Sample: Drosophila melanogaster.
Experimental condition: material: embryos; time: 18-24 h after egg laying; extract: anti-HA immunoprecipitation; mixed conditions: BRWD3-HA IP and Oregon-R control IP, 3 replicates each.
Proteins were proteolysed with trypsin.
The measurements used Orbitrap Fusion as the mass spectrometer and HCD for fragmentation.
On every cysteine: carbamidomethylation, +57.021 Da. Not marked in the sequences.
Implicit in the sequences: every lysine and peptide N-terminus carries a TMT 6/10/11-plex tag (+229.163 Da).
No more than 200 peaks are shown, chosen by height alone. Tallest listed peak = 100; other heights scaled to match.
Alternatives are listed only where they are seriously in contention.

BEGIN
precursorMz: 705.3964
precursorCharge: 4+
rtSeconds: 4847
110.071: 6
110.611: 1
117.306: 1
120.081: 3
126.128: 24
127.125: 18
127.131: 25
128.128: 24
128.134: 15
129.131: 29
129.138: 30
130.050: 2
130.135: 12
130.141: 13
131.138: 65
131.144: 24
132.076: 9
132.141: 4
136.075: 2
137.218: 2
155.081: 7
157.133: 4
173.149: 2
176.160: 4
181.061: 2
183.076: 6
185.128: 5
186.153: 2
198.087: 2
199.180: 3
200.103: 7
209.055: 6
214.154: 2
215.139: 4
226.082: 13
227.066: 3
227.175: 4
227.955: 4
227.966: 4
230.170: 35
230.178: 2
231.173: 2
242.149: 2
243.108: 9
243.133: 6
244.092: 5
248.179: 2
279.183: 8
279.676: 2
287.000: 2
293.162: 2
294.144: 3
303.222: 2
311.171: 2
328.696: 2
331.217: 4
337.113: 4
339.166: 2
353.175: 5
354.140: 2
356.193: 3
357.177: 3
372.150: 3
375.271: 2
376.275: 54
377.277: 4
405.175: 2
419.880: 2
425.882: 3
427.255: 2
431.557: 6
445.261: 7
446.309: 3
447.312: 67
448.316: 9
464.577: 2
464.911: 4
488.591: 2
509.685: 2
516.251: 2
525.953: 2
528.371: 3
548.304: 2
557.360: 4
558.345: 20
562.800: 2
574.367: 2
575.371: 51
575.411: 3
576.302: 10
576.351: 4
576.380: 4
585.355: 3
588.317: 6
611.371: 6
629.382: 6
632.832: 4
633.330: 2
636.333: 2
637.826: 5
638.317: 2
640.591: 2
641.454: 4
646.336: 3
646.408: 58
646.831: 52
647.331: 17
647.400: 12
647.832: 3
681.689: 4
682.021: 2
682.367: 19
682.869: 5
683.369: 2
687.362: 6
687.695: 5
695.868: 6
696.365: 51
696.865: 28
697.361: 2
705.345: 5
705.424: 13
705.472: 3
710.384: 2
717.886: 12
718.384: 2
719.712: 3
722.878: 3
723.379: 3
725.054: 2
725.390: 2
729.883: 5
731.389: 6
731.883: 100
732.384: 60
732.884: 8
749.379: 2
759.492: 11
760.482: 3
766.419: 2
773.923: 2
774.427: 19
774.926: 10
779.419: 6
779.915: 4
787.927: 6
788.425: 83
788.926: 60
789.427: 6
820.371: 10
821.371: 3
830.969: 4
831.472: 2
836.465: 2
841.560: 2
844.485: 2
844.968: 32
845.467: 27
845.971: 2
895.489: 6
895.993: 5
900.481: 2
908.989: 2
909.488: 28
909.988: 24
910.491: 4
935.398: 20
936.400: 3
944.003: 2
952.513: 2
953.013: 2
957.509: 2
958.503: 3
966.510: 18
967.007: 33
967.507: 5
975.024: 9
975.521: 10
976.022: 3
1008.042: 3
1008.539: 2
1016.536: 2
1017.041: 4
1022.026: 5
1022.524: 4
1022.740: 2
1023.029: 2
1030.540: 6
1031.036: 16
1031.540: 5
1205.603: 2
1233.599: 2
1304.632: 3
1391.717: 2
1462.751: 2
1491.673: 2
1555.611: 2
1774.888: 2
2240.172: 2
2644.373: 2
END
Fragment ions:
y1 +K 376.275
y2 +A 447.312
y3 +Q 575.371
y4 +A 646.408
y5 +L 759.492
b1 +T 331.217
b2 +N 445.261
b3 +M 576.302
b5 +ED 820.371
b6 +D 935.398
b7^2 +K 646.831
b8 +V 1391.717
b8^2 696.365
b9 +A 1462.751
b9^2 731.883
b10^2 +L 788.425
b11^2 +L 844.968
b12^2 +E 909.488
b13^2 +N 966.510
b14^2 +Q 1030.540
y3-H2O 557.360
y3-NH3 558.345
y3-NH3^2 279.676
y4-NH3 629.382
b7-H2O^2 637.826
b7-NH3^2 638.317
b8-H2O^2 687.362
b9-H2O^2 722.878
b10-H2O^2 779.419
b12-H2O^2 900.481
b13-H2O^2 957.509
b14-NH3^2 1022.026
a1 303.222
a3 548.304
internal AL-CO 157.133
internal AL 185.128
internal LL-CO 199.180
internal AQ 200.103
internal QL-CO 214.154
internal LE-CO 215.139
internal EN-H2O 226.082
internal LL 227.175
internal QL 242.149
internal NQ 243.108
internal LE 243.133
internal EN 244.092
internal LEN-H2O 339.166
internal ENQ-H2O 354.140
internal NQL 356.193
internal LEN 357.177
internal ENQ 372.150
internal ALLE 427.255
internal KVA 528.371
internal DDK 588.317
internal KVAL 641.454
tag ion 230.170
tag reporter 126.128
tag reporter 127.125
tag reporter 127.131
tag reporter 128.128
tag reporter 128.134
tag reporter 129.131
tag reporter 129.138
tag reporter 130.135
tag reporter 130.141
tag reporter 131.138
tag reporter 131.144
tag reporter 13C 132.141
tag ion 13C 231.173
y1 13C 377.277
y2 13C 448.316
b7^2 13C 647.331
b7^2 13C2 647.832
b8^2 13C 696.865
b8^2 13C2 697.361
b9-H2O^2 13C 723.379
b9^2 13C 732.384
b9^2 13C2 732.884
b10-H2O^2 13C 779.915
b10^2 13C 788.926
b10^2 13C2 789.427
b5 13C 821.371
b11^2 13C 845.467
b11^2 13C2 845.971
b12^2 13C 909.988
b12^2 13C2 910.491
b6 13C 936.400
b13^2 13C 967.007
b13^2 13C2 967.507
b14-NH3^2 13C 1022.524
b14-NH3^2 13C2 1023.029
Peptide call: TNMEDDKVALLENQLAQAK
Certainty: 99%
Precursor error: +1.8 ppm
Intensity explained: 77%
Bond coverage: 17 of 18
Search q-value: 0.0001